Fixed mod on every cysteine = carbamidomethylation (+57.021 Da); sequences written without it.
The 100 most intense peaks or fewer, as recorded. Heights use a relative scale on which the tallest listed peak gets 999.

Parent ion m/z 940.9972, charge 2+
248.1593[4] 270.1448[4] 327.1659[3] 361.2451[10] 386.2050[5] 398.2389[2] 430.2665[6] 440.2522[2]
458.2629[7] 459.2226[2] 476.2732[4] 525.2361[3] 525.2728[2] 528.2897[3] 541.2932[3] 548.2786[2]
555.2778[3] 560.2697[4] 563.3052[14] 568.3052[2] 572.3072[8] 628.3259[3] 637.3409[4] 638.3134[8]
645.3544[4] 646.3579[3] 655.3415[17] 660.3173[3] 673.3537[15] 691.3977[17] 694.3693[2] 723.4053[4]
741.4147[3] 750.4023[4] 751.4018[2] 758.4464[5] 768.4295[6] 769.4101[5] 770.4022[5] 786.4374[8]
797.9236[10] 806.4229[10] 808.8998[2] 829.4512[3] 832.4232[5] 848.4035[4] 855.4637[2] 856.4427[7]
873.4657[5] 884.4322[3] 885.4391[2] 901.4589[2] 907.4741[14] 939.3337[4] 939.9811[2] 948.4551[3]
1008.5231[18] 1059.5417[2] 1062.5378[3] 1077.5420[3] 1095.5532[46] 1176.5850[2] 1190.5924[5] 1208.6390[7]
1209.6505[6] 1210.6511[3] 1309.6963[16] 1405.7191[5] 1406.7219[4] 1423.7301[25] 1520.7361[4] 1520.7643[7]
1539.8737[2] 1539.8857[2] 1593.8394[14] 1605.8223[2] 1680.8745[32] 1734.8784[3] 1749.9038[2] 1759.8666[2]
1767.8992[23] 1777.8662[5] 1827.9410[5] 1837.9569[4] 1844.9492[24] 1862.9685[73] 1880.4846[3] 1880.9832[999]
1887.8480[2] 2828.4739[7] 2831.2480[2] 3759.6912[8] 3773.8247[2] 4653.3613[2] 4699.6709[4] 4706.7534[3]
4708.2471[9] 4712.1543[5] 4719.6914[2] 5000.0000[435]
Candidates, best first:
  LSSGLNTLSTTDKSDLTK, 0.90
PTMs: none
Elemental formula: C78H137N21O32
Explained intensity: 66%
Cleavages seen: 16 of 17
Measured neutral mass: 1879.980 Da
Order taken from the database: G4-L5
Peak assignments:
  248.1593 y2+
  270.1448 b3-H2O+
  327.1659 b4-H2O+
  361.2451 y3+
  430.2665 a5+
  440.2522 b5-H2O+
  458.2629 b5+
  476.2732 y4+
  548.2786 y10++
  555.2778 b6-NH3+
  563.3052 y5+
  572.3072 b6+
  645.3544 a7+
  646.3579 a7+ isotope
  655.3415 y12++
  673.3537 b7+
  691.3977 y6+
  758.4464 a8+
  768.4295 b8-H2O+
  769.4101 b8-NH3+
  786.4374 b8+
  806.4229 y7+
  808.8998 b16-NH3++
  832.4232 y16-NH3++
  855.4637 b9-H2O+
  856.4427 b9-NH3+
  873.4657 b9+
  907.4741 y8+
  1008.5231 y9+
  1077.5420 y10-H2O+
  1095.5532 y10+
  1190.5924 b12+
  1208.6390 y11+
  1209.6505 y11+ isotope
  1210.6511 y11+ 2nd isotope
  1309.6963 y12+
  1405.7191 b14+
  1406.7219 b14+ isotope
  1423.7301 y13+
  1520.7361 b15+
  1593.8394 y15+
  1680.8745 y16+
  1734.8784 b17+
  1749.9038 y17-H2O+
  1767.8992 y17+
  1880.9832 p+

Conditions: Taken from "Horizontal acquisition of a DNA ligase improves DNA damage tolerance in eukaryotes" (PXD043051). Sampled organism(s): Adineta vaga. Recorded for this sample: material: whole animal soluble protein extract. Digest: trypsin. Which instrument? timsTOF Pro.